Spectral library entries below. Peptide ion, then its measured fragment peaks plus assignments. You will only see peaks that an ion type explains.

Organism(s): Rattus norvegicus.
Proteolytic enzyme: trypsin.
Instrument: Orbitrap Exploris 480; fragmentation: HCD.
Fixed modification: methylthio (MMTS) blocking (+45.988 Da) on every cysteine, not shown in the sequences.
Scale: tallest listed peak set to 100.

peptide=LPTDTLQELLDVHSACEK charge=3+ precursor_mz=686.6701
mass=110.071, height=81.37 "imm. H"
mass=129.102, height=52.29 "y1-H2O"
mass=130.086, height=42.63 "y1-NH3"
mass=147.113, height=78.24 "y1"
mass=183.149, height=91.36 "a2"
mass=211.144, height=85.80 "b2"
mass=294.181, height=36.77 "b3-H2O"
mass=583.222, height=41.87 "y5"
mass=648.973, height=100.00 "y17+++"
mass=720.276, height=44.47 "y6"
mass=924.431, height=29.91 "y16++"
mass=924.941, height=41.09 "y16++ M+1"
mass=934.377, height=61.66 "y8"
mass=972.958, height=24.99 "y17++"
mass=1047.455, height=52.21 "y9"
P(correct): 99%

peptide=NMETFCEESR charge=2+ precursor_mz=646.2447
mass=120.081, height=22.36 "imm. F"
mass=175.119, height=57.34 "y1"
mass=218.096, height=66.95 "a2"
mass=246.091, height=38.02 "b2"
mass=669.234, height=45.84 "y5"
mass=816.296, height=47.43 "y6"
mass=917.345, height=92.49 "y7"
mass=1028.362, height=21.01 "y8-H2O"
mass=1046.381, height=100.00 "y8"
P(correct): 99%

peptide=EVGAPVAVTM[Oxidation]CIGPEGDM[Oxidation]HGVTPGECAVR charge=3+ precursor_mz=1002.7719
mass=110.072, height=22.52 "imm. H"
mass=201.123, height=60.60 "a2"
mass=211.108, height=23.46 "b2-H2O"
mass=229.119, height=33.35 "b2"
mass=268.166, height=33.35 "int. APV"
mass=286.140, height=49.25 "b3"
mass=339.167, height=19.96 "b4-H2O"
mass=357.179, height=20.23 "b4"
mass=367.236, height=22.29 "int. PVAV"
mass=615.317, height=25.02 "int. PVAVTM[Oxidation]"
mass=745.814, height=15.82 "y14++"
mass=777.334, height=46.79 "y7"
mass=855.381, height=15.32 "y17-CH4SO++"
mass=858.870, height=27.00 "y16++"
mass=878.384, height=44.78 "y8"
mass=887.373, height=94.99 "y17++"
mass=1018.416, height=26.36 "y19++"
mass=1034.466, height=32.74 "y10"
mass=1091.940, height=30.05 "y20++"
mass=1110.460, height=41.67 "y21-CH4SO++"
mass=1142.455, height=57.80 "y21++"
mass=1159.998, height=14.79 "y22-CH4SO++"
mass=1191.994, height=28.28 "y22++"
mass=1227.505, height=44.78 "y23++"
mass=1293.566, height=44.41 "y25-CH4SO++"
mass=1318.587, height=15.88 "y12"
mass=1325.578, height=100.00 "y25++"
mass=1389.619, height=15.53 "y27++"
P(correct): 99%